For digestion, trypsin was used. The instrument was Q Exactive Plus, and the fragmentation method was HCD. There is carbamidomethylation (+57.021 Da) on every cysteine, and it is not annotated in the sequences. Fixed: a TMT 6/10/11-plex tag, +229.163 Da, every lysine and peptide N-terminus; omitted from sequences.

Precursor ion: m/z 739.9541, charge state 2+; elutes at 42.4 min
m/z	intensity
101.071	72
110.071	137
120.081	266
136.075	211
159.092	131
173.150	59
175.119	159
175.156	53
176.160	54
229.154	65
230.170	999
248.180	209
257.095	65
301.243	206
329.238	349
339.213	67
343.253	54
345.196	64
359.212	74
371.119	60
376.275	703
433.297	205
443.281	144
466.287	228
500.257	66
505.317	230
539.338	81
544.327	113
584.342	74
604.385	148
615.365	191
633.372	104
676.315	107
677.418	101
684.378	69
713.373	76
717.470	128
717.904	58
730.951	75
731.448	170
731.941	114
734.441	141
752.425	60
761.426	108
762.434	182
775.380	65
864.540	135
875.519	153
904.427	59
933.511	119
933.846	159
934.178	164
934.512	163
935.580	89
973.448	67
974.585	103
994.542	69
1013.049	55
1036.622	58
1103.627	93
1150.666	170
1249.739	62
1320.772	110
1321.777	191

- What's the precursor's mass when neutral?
  1477.894 Da, obtained as 2 × (m/z − 1.00728).

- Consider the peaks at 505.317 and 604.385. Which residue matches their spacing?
  The separation is 99.068, consistent with valine (V) at residue mass 99.068.

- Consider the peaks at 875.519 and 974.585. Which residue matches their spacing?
  Subtraction gives 99.066, which matches the residue mass of valine (V) (99.068).

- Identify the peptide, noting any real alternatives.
  VNTAFLVEK [firm, 99%]

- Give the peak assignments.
  376.28 → y1
505.32 → y2
604.39 → y3
717.47 → y4
864.54 → y5
935.58 → y6
1036.62 → y7
1150.67 → y8
329.24 → b1
443.28 → b2
544.33 → b3
615.37 → b4
762.43 → b5
875.52 → b6
974.59 → b7
1103.63 → b8
301.24 → a1
734.44 → a5
730.95 → p-18(2+)
120.08 → F immonium
230.17 → intact tag

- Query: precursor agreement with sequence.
  Computed m/z 739.9528, giving +1.8 ppm error.

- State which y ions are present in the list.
  y1, y2, y3, y4, y5, y6, y7 and y8.